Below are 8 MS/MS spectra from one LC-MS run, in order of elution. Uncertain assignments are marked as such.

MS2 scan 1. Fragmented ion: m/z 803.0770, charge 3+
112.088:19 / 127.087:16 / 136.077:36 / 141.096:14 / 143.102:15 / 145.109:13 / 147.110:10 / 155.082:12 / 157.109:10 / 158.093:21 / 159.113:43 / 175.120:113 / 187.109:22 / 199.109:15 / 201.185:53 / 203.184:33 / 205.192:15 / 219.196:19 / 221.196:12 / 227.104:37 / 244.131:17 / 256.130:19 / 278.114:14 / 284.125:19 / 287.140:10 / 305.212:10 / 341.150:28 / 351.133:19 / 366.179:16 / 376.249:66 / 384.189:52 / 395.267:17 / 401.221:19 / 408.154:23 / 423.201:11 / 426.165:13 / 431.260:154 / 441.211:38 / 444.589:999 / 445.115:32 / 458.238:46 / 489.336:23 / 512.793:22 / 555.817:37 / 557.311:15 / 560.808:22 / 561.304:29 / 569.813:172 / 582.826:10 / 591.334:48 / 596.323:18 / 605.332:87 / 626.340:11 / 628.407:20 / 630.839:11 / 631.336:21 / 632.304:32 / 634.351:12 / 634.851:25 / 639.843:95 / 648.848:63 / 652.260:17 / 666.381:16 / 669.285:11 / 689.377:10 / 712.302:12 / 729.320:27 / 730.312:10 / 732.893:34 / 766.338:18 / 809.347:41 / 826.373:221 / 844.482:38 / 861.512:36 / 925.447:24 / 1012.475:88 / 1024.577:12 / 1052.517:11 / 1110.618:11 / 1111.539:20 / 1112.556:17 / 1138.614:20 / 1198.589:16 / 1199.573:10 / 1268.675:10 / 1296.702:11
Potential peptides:
#1 (+304.21)-ALRTDYNASVSVPD(-18.01)SSGPER (80%)
Ions assigned: y1 (175.120); y3 (401.221); y4 (458.238); y6 (632.304); y7 (729.320); y8 (826.373); y9 (925.447); y10 (1012.475); y11 (1111.539); y12 (1198.589); b1 (376.249); b2 (489.336); b5 (861.512); b5^2 (431.260); b6 (1024.577); b6^2 (512.793); b7 (1138.614); b7^2 (569.813); b8^2 (605.332); b9 (1296.702); b9^2 (648.848); y1-H2O (157.109); y1-NH3 (158.093); y2-NH3 (287.140); y3-NH3 (384.189); y4-NH3 (441.211); y7-NH3 (712.302); y8-NH3 (809.347); b3-NH3 (628.407); b5-NH3 (844.482); b7-H2O^2 (560.808); b7-NH3^2 (561.304); b8-H2O^2 (596.323); b9-H2O^2 (639.843); b10-H2O^2 (689.377); b11-H2O^2 (732.893); a7 (1110.618); int. GP-CO (127.087); int. GP (155.082); int. SV-CO (159.113); int. SV (187.109); int. PE-CO (199.109); int. PE (227.104); int. YN (278.114); int. GPE (284.125); int. PD(-18.01)SSG (426.165); immonium R-NH3 (112.088); immonium Y (136.077); intact tag (305.212); y7+i (730.312); y11+i (1112.556); y12+i (1199.573)

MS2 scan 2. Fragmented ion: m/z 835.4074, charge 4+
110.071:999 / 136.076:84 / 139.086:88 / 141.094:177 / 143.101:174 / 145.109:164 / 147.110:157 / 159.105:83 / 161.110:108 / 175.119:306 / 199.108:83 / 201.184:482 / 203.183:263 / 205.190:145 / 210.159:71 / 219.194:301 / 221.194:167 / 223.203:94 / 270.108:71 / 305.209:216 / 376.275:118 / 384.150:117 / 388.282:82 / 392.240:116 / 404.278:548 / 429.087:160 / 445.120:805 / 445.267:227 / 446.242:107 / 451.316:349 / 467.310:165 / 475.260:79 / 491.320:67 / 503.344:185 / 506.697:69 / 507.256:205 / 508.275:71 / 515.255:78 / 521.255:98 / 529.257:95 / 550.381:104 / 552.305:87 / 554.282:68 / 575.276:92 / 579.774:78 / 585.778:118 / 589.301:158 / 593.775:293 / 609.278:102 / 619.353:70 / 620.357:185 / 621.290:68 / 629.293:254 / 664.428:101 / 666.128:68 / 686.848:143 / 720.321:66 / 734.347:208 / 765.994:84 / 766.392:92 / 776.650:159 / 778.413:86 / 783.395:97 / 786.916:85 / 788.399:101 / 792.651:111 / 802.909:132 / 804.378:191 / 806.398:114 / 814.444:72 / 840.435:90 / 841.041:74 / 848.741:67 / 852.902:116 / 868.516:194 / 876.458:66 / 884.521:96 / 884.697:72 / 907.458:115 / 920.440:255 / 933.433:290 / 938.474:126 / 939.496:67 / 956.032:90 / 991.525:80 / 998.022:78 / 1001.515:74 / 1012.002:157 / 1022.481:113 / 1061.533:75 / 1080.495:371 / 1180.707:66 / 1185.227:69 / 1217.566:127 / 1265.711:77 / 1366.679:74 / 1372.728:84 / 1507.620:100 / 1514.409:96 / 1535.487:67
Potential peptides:
#1 (+304.21)-VVC(+57.02)DEN(+0.98)GSK(+304.21)GYGFVHFETQEAAER (90%)
Modifications: an iTRAQ 8-plex tag on the N-terminus, carbamidomethylation on C3, deamidation on N6 and an iTRAQ 8-plex tag on K9
Precursor mass error: -3.9 ppm
Intensity explained: 29%
Bonds covered: 14 of 23
Ions assigned: y1 (175.119); y4 (446.242); y5 (575.276); y7 (804.378); y8 (933.433); y9 (1080.495); y10 (1217.566); y10^2 (609.278); b1 (404.278); b2 (503.344); b4 (778.413); b5 (907.458); b6 (1022.481); b12^2 (938.474); b13^2 (1012.002); b14^2 (1061.533); a1 (376.275); immonium H (110.071); immonium Y (136.076); intact tag (305.209)

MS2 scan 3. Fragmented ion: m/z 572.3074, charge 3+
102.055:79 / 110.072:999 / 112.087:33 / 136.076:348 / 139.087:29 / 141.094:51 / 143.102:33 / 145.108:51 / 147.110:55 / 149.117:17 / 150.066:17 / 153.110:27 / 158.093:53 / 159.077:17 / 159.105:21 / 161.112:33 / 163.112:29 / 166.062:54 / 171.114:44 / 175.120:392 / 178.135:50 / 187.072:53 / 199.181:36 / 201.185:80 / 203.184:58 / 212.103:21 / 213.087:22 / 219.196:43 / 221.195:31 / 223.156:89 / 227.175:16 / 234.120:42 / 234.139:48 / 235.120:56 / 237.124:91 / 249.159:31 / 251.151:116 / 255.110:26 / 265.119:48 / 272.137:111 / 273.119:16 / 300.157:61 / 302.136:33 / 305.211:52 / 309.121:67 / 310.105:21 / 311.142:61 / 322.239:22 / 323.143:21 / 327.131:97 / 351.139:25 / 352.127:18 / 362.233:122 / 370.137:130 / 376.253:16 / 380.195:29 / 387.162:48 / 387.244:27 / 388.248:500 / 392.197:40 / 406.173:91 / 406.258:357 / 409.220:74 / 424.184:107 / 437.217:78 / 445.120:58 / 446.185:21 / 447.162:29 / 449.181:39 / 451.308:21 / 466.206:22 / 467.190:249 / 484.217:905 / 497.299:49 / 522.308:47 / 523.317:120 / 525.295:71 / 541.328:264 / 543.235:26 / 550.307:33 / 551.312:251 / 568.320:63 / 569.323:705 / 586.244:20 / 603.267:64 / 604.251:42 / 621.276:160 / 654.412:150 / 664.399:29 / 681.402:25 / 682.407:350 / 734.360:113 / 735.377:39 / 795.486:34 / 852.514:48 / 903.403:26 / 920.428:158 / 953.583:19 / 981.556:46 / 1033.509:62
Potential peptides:
#1 (+304.21)-TYIIGELHPDD(-18.01)R (65%)
#2 (+304.21)-TYIIGELHPD(-18.01)DR (25%)
Localization is not certain.
Ions assigned for the first candidate: y1 (175.120); y2 (272.137); y3 (387.162); y4 (484.217); y5 (621.276); y5^2 (311.142); y6 (734.360); y8 (920.428); y9 (1033.509); y11^3 (437.217); b1 (406.258); b2 (569.323); b3 (682.407); b4 (795.486); b5 (852.514); b6 (981.556); y1-NH3 (158.093); y2-NH3 (255.110); y3-NH3 (370.137); y4-H2O (466.206); y4-NH3 (467.190); y5-H2O (603.267); y5-NH3 (604.251); y5-H2O^2 (302.136); y8-NH3 (903.403); b2-H2O (551.312); b3-H2O (664.399); a2 (541.328); a3 (654.412); int. GE-CO (159.077); int. IG (171.114); int. GE (187.072); int. II-CO (199.181); int. PD (213.087); int. LH-CO (223.156); int. II (227.175); int. HP (235.120); int. LH (251.151); int. IGE (300.157); int. PDD(-18.01) (310.105); int. ELH (380.195); int. HPDD(-18.01) (447.162); immonium E (102.055); immonium H (110.072); immonium R-NH3 (112.087); immonium Y (136.076); intact tag (305.211)

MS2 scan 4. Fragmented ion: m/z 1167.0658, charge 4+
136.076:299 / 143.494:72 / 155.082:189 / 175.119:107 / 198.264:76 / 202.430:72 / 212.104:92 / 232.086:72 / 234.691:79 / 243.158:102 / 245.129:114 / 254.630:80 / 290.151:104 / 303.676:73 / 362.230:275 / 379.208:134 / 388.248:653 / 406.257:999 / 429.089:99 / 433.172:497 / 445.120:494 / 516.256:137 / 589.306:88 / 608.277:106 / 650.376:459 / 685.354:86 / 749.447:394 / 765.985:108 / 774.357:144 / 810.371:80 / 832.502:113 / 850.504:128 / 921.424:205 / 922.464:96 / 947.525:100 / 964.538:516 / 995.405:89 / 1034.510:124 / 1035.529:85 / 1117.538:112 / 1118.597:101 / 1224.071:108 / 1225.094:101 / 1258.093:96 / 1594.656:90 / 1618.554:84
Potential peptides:
#1 (+304.21)-TPFVTNPGYDTENGIQLP(+15.99)GTSHQQPSVGQQMIFEEHGFR via the M+1 peak (50%)
#2 (+304.21)-TPFVTNP(+15.99)GYDTENGIQLPGTSHQQPSVGQQMIFEEHGFR via the M+1 peak (25%)
#3 (+304.21)-TPFVTNPGYDTENGIQLPGTSHQQPSVGQQM(+15.99)IFEEHGFR via the M+1 peak (10%)
Localization is not certain.
Ions assigned for the first candidate: y1 (175.119); y3 (379.208); y4 (516.256); y6 (774.357); y7 (921.424); y8 (1034.510); b1 (406.257); b3 (650.376); b4 (749.447); b5 (850.504); b6 (964.538); b8 (1118.597); b5-H2O (832.502); b6-NH3 (947.525); int. PG (155.082); int. NP (212.104); int. PF (245.129); int. PGYD (433.172); immonium Y (136.076); y8+i (1035.529)

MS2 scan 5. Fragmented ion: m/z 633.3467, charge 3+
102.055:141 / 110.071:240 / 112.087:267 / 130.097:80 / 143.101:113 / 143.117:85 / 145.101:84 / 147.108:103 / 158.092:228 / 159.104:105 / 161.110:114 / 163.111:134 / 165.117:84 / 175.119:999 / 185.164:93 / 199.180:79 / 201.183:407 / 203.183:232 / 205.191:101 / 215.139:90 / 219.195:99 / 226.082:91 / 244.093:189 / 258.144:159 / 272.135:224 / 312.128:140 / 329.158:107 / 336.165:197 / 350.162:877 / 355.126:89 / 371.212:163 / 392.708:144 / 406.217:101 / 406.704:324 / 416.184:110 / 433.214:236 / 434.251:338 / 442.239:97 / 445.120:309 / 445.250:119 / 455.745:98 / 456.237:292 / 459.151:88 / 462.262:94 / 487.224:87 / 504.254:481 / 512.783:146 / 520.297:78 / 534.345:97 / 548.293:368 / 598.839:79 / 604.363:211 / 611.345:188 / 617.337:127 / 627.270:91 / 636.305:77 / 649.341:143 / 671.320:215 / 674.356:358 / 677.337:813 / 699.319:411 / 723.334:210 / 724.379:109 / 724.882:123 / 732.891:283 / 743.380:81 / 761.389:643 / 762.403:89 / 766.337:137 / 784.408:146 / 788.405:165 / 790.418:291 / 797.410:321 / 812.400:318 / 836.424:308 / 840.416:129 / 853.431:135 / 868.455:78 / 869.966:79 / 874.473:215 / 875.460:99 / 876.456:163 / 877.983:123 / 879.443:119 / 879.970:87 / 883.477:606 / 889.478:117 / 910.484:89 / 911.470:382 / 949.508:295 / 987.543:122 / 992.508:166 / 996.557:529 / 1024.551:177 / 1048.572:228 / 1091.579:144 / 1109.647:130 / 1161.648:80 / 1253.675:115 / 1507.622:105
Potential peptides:
#1 (+304.21)-ENEIVLLSGLASGNR with a sodium ion in place of a proton (+21.982 Da) (unlocalised) (90%)
Ions assigned: y1 (175.119); y4 (433.214); y5 (504.254); y6 (617.337); y7 (674.356); y8 (761.389); y9 (874.473); y10 (987.543); y14^2 (732.891); b1 (434.251); b2 (548.293); b3 (699.319); b4 (812.400); b5 (911.470); b6 (1024.551); y1-NH3 (158.092); y2-NH3 (272.135); y3-NH3 (329.158); y4-NH3 (416.184); y5-NH3 (487.224); y8-H2O (743.380); y14-NH3^2 (724.379); a2 (520.297); a3 (671.320); a4 (784.408); a5 (883.477); a6 (996.557); p^2 (949.508); int. LSG (258.144); immonium E (102.055); immonium R-NH3 (112.087); y14-NH3^2+i (724.882); y8+i (762.403)

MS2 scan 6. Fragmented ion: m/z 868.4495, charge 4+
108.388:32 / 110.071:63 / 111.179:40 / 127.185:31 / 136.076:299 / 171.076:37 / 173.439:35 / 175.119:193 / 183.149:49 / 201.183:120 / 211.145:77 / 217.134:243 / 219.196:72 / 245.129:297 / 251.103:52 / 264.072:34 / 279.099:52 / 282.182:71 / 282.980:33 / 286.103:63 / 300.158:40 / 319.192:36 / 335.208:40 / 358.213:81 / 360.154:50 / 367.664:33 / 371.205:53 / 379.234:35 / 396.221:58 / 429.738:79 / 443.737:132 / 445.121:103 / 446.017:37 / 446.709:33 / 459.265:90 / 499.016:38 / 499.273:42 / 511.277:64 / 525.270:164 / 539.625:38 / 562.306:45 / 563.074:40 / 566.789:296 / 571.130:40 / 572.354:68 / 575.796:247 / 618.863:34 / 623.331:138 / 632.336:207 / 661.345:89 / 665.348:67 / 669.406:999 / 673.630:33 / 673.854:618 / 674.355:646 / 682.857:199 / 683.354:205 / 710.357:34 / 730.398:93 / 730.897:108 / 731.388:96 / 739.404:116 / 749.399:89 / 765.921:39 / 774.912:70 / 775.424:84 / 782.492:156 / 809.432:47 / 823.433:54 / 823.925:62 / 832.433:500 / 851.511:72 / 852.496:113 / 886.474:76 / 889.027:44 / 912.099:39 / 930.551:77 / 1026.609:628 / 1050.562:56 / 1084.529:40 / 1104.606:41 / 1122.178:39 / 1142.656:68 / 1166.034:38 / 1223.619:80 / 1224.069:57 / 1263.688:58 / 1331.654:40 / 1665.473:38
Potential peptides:
#1 (+304.21)-TQQSHYTLTLADLSSTDYDPFLPLANVR (99%)
Modifications: an iTRAQ 8-plex tag on the N-terminus
Precursor mass error: +0.5 ppm
Intensity explained: 78%
Bonds covered: 16 of 27
Ions assigned: y1 (175.119); y4 (459.265); y5 (572.354); y6 (669.406); y6^2 (335.208); y7 (782.492); y9 (1026.609); y12^2 (710.357); b4 (749.399); b5 (886.474); b5^2 (443.737); b6^2 (525.270); b7^2 (575.796); b8 (1263.688); b8^2 (632.336); b9^2 (682.857); b10^2 (739.404); b11^2 (774.912); b12^2 (832.433); y3-NH3 (371.205); y10-H2O^2 (562.306); b4-H2O (731.388); b7-H2O^2 (566.789); b8-H2O^2 (623.331); b9-H2O^2 (673.854); b9-NH3^2 (674.355); b10-H2O^2 (730.398); b10-NH3^2 (730.897); b11-H2O^2 (765.921); b12-H2O^2 (823.433); b12-NH3^2 (823.925); int. LP-CO (183.149); int. LP (211.145); int. PF-CO (217.134); int. PF (245.129); int. DY-CO (251.103); int. DY (279.099); int. PLA (282.182); int. LAD (300.158); int. PFL (358.213); int. DPF (360.154); int. PLAN (396.221); immonium H (110.071); immonium Y (136.076); b9^2+i (683.354); b11^2+i (775.424)

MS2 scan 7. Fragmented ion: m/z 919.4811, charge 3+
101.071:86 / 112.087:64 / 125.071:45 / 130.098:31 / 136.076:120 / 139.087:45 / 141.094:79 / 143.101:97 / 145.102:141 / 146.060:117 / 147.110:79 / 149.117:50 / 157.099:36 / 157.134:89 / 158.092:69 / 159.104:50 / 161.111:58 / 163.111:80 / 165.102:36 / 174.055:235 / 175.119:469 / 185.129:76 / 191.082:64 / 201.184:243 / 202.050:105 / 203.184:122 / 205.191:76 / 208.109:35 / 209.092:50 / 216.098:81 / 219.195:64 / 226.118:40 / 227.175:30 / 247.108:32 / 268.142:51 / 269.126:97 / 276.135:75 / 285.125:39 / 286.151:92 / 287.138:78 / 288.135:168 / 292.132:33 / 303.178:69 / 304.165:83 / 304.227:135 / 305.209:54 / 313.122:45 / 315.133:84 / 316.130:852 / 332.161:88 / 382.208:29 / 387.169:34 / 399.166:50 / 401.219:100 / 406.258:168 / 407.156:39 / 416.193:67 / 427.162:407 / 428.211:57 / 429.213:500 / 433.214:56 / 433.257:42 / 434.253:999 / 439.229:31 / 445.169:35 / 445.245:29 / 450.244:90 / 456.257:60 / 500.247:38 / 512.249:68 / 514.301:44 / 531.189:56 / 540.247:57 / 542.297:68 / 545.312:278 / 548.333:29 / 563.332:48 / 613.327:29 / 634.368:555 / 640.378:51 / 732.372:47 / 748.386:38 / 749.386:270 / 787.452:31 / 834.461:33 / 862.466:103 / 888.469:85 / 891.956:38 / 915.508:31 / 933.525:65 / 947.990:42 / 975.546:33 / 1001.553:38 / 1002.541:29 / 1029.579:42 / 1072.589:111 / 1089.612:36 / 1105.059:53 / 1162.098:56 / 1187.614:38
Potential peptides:
#1 (+304.21)-EPW(+31.99)LLASQYQDAIRDALFQR (85%)
Modifications: an iTRAQ 8-plex tag on the N-terminus and dioxidation on W3
Precursor mass error: -0.8 ppm
Intensity explained: 50%
Bonds covered: 11 of 19
Ions assigned: y1 (175.119); y2 (303.178); y3 (450.244); y4 (563.332); y5 (634.368); y9 (1089.612); y9^2 (545.312); y12^2 (748.386); y16^2 (947.990); y19^2 (1162.098); b1 (434.253); b3 (749.386); b4 (862.466); b5 (975.546); y1-NH3 (158.092); y2-NH3 (286.151); y3-NH3 (433.214); y6-NH3 (732.372); y7-NH3 (888.469); y8-NH3 (1001.553); y9-NH3 (1072.589); y10-NH3 (1187.614); y18-NH3^2 (1105.059); a1 (406.258); a4 (834.461); int. ASQ-H2O (269.126); int. ASQ (287.138); int. QDA (315.133); int. YQD (407.156); int. QDAI (428.211); int. PW(+31.99)L (429.213); int. W(+31.99)LL (445.245); int. DAIR (456.257); int. PW(+31.99)LL (542.297); int. PW(+31.99)LLA (613.327); immonium Q (101.071); immonium R-NH3 (112.087); immonium Y (136.076); intact tag (305.209); y8-NH3+i (1002.541)

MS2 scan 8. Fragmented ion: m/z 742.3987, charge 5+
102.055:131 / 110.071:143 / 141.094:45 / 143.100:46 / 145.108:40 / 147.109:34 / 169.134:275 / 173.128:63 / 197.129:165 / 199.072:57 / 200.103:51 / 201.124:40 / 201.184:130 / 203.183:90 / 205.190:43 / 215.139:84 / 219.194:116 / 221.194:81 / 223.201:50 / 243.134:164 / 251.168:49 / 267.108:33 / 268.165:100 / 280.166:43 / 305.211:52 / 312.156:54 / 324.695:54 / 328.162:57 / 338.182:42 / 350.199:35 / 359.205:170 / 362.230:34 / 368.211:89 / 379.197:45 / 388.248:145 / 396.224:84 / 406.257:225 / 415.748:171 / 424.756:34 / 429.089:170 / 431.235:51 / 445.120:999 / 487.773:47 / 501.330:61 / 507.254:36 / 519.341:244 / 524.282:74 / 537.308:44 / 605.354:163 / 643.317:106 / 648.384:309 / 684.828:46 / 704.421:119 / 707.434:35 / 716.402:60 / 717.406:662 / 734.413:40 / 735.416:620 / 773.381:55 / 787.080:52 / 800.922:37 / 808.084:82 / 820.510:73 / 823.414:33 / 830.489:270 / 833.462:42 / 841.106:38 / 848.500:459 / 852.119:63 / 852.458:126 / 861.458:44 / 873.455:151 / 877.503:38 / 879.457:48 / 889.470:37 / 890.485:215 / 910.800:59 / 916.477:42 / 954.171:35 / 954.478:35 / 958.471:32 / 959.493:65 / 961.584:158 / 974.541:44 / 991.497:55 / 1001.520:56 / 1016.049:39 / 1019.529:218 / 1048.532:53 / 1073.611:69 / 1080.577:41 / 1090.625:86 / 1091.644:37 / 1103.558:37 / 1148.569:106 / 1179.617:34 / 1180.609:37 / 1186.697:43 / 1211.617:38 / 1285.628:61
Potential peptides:
#1 (+304.21)-TIESILEPVAQQISHLVIM(+15.99)HEEGEVD(-18.01)GK(+304.21) (85%)
Modifications: an iTRAQ 8-plex tag on the N-terminus, oxidation on M19, dehydration on D26 and an iTRAQ 8-plex tag on K28
Precursor mass error: -3.5 ppm
Intensity explained: 62%
Bonds covered: 19 of 27
Ions assigned: y3 (605.354); y4 (704.421); y5 (833.462); y6 (890.485); y7 (1019.529); y8 (1148.569); y9 (1285.628); y9^2 (643.317); y11^2 (773.381); y13^2 (879.457); y15^2 (991.497); y19^2 (1211.617); y19^3 (808.084); y20^3 (841.106); y21^3 (873.455); b1 (406.257); b2 (519.341); b3 (648.384); b4 (735.416); b5 (848.500); b6 (961.584); b7 (1090.625); y7-H2O (1001.520); y15-CH4SO^2 (959.493); y17-NH3^2 (1103.558); y19-CH4SO^2 (1179.617); b2-H2O (501.330); b4-H2O (717.406); b5-H2O (830.489); b17-NH3^2 (1073.611); a5 (820.510); int. PV-CO (169.134); int. SI-CO (173.128); int. PV (197.129); int. AQ (200.103); int. SI (201.124); int. IE-CO (215.139); int. IE (243.134); int. HE (267.108); int. PVA (268.165); int. AQQ (328.162); int. ISH (338.182); int. PVAQ (396.224); int. PVAQQ (524.282); immonium E (102.055); immonium H (110.071); intact tag (305.211); b7+i (1091.644)

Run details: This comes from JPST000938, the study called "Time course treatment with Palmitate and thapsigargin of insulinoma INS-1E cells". organism=Rattus rattus. Sample details: material: INS-1E insulinoma cells; strain: INS-1E. The sample was digested using trypsin. Instrument: LTQ Orbitrap Velos (fragmentation by HCD).